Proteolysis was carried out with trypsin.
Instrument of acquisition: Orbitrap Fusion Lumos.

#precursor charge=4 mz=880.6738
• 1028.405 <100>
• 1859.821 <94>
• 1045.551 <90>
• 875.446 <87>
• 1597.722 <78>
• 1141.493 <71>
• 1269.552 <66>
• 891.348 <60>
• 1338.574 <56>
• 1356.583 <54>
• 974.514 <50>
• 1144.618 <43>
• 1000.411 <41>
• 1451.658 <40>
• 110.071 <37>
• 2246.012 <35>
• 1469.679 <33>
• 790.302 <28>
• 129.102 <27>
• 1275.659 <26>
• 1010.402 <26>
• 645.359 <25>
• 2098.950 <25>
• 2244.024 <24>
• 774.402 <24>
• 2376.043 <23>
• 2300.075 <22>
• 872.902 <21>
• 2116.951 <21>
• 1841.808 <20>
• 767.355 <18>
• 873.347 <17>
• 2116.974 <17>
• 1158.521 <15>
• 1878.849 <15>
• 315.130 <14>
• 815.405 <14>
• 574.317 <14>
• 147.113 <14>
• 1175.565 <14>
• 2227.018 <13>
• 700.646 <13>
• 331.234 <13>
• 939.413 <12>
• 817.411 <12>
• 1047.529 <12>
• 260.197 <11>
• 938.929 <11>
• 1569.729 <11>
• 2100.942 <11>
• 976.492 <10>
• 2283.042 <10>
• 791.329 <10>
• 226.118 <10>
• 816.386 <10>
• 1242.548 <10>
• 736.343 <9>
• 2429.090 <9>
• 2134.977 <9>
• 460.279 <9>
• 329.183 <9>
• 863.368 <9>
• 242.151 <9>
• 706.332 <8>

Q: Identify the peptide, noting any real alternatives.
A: ERDEMETHLQSLQFDKEQMVAVTEANEALK - 99%

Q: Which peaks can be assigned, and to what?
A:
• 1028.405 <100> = b8
• 1859.821 <94> = b15
• 1045.551 <90> = y10
• 875.446 <87> = y8
• 1597.722 <78> = b13
• 1141.493 <71> = b9
• 1269.552 <66> = b10
• 891.348 <60> = b7
• 1338.574 <56> = b11-18
• 1356.583 <54> = b11
• 974.514 <50> = y9
• 1144.618 <43> = y11
• 1000.411 <41> = a8
• 1451.658 <40> = b12-18
• 110.071 <37> = immonium H
• 2246.012 <35> = unknown
• 1469.679 <33> = b12
• 790.302 <28> = b6
• 129.102 <27> = y1-18
• 1275.659 <26> = y12
• 1010.402 <26> = b8-18
• 645.359 <25> = y6
• 2098.950 <25> = b17-18
• 2244.024 <24> = unknown
• 774.402 <24> = y7
• 2376.043 <23> = b19
• 2300.075 <22> = unknown
• 872.902 <21> = b14^2
• 2116.951 <21> = b17
• 1841.808 <20> = b15-18
• 767.355 <18> = unknown
• 873.347 <17> = b7-18
• 2116.974 <17> = unknown
• 1158.521 <15> = unknown
• 1878.849 <15> = unknown
• 315.130 <14> = internal-EAN
• 815.405 <14> = unknown
• 574.317 <14> = y5
• 147.113 <14> = y1
• 1175.565 <14> = unknown
• 2227.018 <13> = b18-18
• 700.646 <13> = unknown
• 331.234 <13> = y3
• 939.413 <12> = unknown
• 817.411 <12> = unknown
• 1047.529 <12> = unknown
• 260.197 <11> = y2
• 938.929 <11> = unknown
• 1569.729 <11> = a13
• 2100.942 <11> = unknown
• 976.492 <10> = unknown
• 2283.042 <10> = unknown
• 791.329 <10> = unknown
• 226.118 <10> = unknown
• 816.386 <10> = unknown
• 1242.548 <10> = unknown
• 736.343 <9> = unknown
• 2429.090 <9> = unknown
• 2134.977 <9> = unknown
• 460.279 <9> = y4
• 329.183 <9> = internal-LQS
• 863.368 <9> = unknown
• 242.151 <9> = internal-LQ
• 706.332 <8> = b17^3